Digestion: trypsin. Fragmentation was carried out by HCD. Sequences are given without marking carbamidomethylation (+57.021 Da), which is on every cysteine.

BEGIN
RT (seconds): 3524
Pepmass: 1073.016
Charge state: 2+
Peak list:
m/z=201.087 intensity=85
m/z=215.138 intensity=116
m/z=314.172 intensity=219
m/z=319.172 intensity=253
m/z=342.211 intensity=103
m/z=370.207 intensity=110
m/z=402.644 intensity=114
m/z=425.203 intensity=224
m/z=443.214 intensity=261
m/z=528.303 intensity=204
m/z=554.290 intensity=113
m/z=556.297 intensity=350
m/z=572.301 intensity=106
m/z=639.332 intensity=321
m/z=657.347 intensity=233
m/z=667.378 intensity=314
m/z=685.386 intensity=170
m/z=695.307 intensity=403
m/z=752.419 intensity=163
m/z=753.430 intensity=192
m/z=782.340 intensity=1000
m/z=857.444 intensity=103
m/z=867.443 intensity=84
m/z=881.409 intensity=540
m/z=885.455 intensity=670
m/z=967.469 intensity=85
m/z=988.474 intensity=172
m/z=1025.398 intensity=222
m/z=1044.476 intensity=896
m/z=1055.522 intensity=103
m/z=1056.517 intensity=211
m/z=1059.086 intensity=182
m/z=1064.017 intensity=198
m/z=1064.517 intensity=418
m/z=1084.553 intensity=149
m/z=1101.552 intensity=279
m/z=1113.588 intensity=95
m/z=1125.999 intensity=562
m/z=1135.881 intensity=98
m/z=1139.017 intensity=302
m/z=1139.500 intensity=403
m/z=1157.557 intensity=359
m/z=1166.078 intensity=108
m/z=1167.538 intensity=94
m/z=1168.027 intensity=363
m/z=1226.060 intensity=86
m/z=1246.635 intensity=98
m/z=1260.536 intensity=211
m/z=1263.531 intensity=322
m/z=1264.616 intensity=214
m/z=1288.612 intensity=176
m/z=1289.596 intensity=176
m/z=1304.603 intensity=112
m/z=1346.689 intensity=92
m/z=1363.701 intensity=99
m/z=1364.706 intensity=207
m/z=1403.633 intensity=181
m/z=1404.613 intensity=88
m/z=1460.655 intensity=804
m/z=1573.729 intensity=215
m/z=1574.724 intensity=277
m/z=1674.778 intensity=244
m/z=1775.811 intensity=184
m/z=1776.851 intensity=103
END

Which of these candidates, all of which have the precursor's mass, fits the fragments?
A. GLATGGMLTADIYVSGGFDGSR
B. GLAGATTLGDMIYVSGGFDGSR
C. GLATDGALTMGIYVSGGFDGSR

B, namely GLAGATTLGDMIYVSGGFDGSR. For the b and y ions, the match counts are 10 for A, 20 for B and 10 for C.

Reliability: very strong, 99%
Marked peaks: 782.340 y8, 1044.476 y10, 1460.655 y14, 881.409 y9, 1064.517 precursor-NH3++, 695.307 y7, 1157.557 y11, 667.378 b8-H2O, 1101.552 b12, 1574.724 y15 M+1, 319.172 y3, 1674.778 y16, 1573.729 y15, 1264.616 b13, 1064.017 precursor-H2O++, 1775.811 y17, 1403.633 y13, 1288.612 y12, 988.474 b11, 685.386 b8, 215.138 int. TL, 554.290 b7-H2O, 370.207 b5, 572.301 b7, 857.444 b10, 342.211 a5, 1363.701 b14, 1246.635 b13-H2O